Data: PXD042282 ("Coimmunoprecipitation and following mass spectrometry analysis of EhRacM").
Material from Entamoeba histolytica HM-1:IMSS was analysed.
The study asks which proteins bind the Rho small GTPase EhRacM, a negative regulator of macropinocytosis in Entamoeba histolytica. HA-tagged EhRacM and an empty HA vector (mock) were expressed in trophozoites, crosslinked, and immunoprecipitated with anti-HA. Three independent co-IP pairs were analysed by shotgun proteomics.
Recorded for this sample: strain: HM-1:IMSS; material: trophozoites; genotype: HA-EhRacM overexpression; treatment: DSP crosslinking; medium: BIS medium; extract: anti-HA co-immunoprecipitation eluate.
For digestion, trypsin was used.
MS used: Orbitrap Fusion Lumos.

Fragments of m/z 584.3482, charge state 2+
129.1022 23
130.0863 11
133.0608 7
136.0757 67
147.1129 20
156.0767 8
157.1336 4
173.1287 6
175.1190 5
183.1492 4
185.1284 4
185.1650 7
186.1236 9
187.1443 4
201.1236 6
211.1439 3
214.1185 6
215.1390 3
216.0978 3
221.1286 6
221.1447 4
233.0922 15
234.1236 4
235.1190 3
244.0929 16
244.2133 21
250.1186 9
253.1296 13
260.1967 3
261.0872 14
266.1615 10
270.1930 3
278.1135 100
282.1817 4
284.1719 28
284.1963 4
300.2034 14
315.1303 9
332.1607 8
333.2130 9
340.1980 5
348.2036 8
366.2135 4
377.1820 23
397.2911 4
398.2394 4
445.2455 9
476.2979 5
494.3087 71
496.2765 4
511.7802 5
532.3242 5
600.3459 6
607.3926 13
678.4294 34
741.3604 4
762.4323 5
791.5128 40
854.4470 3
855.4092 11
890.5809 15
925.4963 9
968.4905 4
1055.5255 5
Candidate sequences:
1. YNVIAIPIHK | 99%
Mods: none
Monoisotopic mass: 1166.6812 Da
Precursor error: +0.6 ppm
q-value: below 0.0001
Neutral mass: 1166.682 Da
Residues whose order the peaks leave open: Y1-N2, P7-I8
Peak annotations: y1-H2O+ (129.10) | y1-NH3+ (130.09) | immonium Y (136.08) | y1+ (147.11) | internal IA-CO (157.13) | internal IP-CO (183.15) | internal IA (185.13) | internal NV-CO (186.12) | internal IP (211.14) | internal NV (214.12) | a2+ (250.12) | b2-NH3+ (261.09) | y2-H2O+ (266.16) | b2+ (278.11) | internal AIP (282.18) | y2+ (284.17) | internal VIA (284.20) | internal PIH (348.20) | b3+ (377.18) | internal NVIA (398.24) | y4-H2O+ (476.30) | y4+ (494.31) | y5+ (607.39) | y6+ (678.43) | y7+ (791.51) | y8+ (890.58)